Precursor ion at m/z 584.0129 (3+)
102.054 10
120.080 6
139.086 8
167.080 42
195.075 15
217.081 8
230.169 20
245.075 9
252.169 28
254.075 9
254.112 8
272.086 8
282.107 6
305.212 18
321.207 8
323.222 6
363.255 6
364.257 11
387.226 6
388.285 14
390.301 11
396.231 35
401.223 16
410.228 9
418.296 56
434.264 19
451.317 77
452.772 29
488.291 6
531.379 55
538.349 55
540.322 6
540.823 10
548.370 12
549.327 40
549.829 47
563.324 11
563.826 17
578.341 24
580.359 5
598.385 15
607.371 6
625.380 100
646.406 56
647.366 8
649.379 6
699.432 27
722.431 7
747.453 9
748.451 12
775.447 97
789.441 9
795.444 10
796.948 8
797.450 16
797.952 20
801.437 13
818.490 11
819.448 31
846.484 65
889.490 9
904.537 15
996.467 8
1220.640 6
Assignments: 102.054 immonium E | 139.086 int. S(-18.01)P-CO | 167.080 int. S(-18.01)P | 217.081 int. DE-CO | 245.075 int. DE | 254.112 int. S(-18.01)PS | 305.212 tag ion | 387.226 y_5-H2O^2 | 390.301 a_1 | 396.231 y_5^2 | 418.296 b_1 | 451.317 y_1 | 452.772 y_6^2 | 488.291 y_7^2 | 531.379 b_2 | 538.349 y_2 | 607.371 y_3-H2O | 625.380 y_3 | 646.406 b_3 | 722.431 y_4 | 747.453 a_4 | 775.447 b_4 | 818.490 a_5 | 846.484 b_5 | 904.537 y_6
Ranked matches: {"(+304.21)-LLDEALS(-18.01)PSSK(+304.21)": "90%"}
Formula: C66[13C]14H134N14[15N]4O24; Monoisotopic mass: 1749.0169 Da; Error: -0.0 ppm; Matched intensity: 59%; Observed mass: 1749.017 Da; Residues whose order the peaks leave open: none

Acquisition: Sample conditions: fraction: 1. Proteins were proteolysed with trypsin. Peptide fragmentation: HCD.